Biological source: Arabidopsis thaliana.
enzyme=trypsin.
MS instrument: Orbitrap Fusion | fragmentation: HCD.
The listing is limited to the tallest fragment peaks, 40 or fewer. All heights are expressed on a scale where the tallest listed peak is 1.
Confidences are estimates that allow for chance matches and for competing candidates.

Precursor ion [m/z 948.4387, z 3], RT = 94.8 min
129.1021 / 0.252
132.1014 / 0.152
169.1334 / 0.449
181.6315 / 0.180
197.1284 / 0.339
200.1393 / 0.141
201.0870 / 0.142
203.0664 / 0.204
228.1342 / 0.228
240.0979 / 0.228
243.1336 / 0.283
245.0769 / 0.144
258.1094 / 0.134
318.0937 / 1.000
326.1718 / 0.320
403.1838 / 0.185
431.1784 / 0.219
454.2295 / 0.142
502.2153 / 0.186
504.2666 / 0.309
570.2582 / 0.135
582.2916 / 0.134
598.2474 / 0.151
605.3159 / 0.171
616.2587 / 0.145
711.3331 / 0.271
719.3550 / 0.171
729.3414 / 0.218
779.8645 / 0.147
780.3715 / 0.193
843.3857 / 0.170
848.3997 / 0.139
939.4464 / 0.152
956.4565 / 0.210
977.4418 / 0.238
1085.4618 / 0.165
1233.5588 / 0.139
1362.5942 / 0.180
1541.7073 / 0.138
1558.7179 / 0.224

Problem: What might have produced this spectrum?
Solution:
#1 SDDLAGGLNIEAEPVEQQEENTKDEL, almost certain, 99%

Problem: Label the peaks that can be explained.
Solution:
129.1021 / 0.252 [none]
132.1014 / 0.152 [y_1]
169.1334 / 0.449 [int PV-CO]
181.6315 / 0.180 [none]
197.1284 / 0.339 [int PV]
200.1393 / 0.141 [int LN-CO]
201.0870 / 0.142 [int EA]
203.0664 / 0.204 [b_2]
228.1342 / 0.228 [int LN]
240.0979 / 0.228 [int EQ-H2O]
243.1336 / 0.283 [y_2-H2O]
245.0769 / 0.144 [int DE]
258.1094 / 0.134 [int EQ]
318.0937 / 1.000 [b_3]
326.1718 / 0.320 [int EPV]
403.1838 / 0.185 [a_4]
431.1784 / 0.219 [b_4]
454.2295 / 0.142 [int PVEQ]
502.2153 / 0.186 [b_5]
504.2666 / 0.309 [y_4]
570.2582 / 0.135 [none]
582.2916 / 0.134 [int PVEQQ]
598.2474 / 0.151 [b_7-H2O]
605.3159 / 0.171 [y_5]
616.2587 / 0.145 [b_7]
711.3331 / 0.271 [b_8-H2O]
719.3550 / 0.171 [y_6]
729.3414 / 0.218 [b_8]
779.8645 / 0.147 [y_13^2]
780.3715 / 0.193 [y_13^2+i]
843.3857 / 0.170 [b_9]
848.3997 / 0.139 [y_7]
939.4464 / 0.152 [b_10-NH3]
956.4565 / 0.210 [none]
977.4418 / 0.238 [y_8]
1085.4618 / 0.165 [none]
1233.5588 / 0.139 [y_10]
1362.5942 / 0.180 [y_11]
1541.7073 / 0.138 [y_13-NH3]
1558.7179 / 0.224 [y_13]

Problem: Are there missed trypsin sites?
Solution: It contains 1, located after K23.

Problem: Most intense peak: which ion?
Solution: The signal at m/z 318.0937 is annotated b_3: the first 3 residues (SDD), charge 1+.